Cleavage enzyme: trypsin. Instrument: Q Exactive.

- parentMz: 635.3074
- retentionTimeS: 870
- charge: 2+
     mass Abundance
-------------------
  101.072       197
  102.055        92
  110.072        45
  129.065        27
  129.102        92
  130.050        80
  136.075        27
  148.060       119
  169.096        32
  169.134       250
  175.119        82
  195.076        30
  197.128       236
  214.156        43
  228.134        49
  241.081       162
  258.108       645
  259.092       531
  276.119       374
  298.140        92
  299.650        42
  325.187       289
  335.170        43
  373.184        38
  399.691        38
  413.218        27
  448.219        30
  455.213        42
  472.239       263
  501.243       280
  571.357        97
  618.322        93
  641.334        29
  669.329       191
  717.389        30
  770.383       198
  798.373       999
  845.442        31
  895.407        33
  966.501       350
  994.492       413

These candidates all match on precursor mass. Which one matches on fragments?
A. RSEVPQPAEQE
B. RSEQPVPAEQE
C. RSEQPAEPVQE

C.

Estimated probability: 0.99
Assigned peaks:
m/z 148.06: y1+
m/z 276.12: y2+
m/z 472.24: y4+
m/z 373.18: b3+
m/z 501.24: b4+
m/z 299.65: b5++
m/z 669.33: b6+
m/z 335.17: b6++
m/z 798.37: b7+
m/z 399.69: b7++
m/z 448.22: b8++
m/z 994.49: b9+
m/z 130.05: y1-H2O+
m/z 258.11: y2-H2O+
m/z 259.09: y2-NH3+
m/z 455.21: y4-NH3+
m/z 641.33: a6+
m/z 770.38: a7+
m/z 966.50: a9+
m/z 169.10: int PA
m/z 169.13: int PV-CO
m/z 197.13: int PV
m/z 228.13: int VQ
m/z 298.14: int PAE
m/z 325.19: int PVQ
m/z 101.07: imm. Q
m/z 102.06: imm. E